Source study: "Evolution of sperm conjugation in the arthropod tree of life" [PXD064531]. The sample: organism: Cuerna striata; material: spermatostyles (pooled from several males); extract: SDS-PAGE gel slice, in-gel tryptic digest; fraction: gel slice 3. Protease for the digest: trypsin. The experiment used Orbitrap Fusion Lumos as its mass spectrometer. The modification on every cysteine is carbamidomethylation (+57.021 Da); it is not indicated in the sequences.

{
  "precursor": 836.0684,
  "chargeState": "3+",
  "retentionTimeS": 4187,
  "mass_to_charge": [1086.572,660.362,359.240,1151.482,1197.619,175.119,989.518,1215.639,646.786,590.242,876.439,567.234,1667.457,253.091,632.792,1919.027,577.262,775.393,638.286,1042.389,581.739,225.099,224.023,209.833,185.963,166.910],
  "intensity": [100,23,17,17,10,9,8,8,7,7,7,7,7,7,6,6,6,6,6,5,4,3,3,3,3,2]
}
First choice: N[Deamidated]SSHDKDAADHLQPLTDSVDAIR
Estimated confidence: likely
Not ruled out: -
Neutral mass: 2505.183 Da
Peak assignments: y1 (175.119); y3 (359.240); y6 (660.362); y7 (775.393); y8 (876.439); y9 (989.518); y10 (1086.572); b10 (1042.389); b11++ (590.242); b12++ (646.786); y11-NH3 (1197.619); SH internal (225.099); HD internal (253.091)